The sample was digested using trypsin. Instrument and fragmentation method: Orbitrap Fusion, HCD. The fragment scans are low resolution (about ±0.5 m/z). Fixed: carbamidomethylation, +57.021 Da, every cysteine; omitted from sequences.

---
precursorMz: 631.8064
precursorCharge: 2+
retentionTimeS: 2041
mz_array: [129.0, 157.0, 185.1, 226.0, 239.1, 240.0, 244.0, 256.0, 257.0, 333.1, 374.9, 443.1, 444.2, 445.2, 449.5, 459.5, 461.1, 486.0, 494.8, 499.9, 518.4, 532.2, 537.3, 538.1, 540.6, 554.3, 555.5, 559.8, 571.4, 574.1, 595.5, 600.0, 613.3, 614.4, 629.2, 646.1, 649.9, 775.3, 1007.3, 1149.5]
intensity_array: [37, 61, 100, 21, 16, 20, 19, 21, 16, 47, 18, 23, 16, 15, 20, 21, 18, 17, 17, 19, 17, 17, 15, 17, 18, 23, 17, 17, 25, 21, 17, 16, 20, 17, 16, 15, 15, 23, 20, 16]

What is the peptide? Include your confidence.
IAATMENAQKGE (99%)

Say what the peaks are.
| m/z | ion |
|---|---|
| 157.0 | a2 |
| 185.1 | b2 |
| 239.1 | b3-NH3 |
| 256.0 | b3 |
| 333.1 | y3 |
| 443.1 | y4-H2O |
| 461.1 | y4 |
| 532.2 | y5 |
| 629.2 | y6-NH3 |
| 646.1 | y6 |
| 775.3 | y7 |
| 1007.3 | y9 |
| 1149.5 | y11 |

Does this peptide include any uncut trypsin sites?
The chain stayed uncut after K10, which makes 1.

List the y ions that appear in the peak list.
y3, y4, y5, y6, y7, y9 and y11.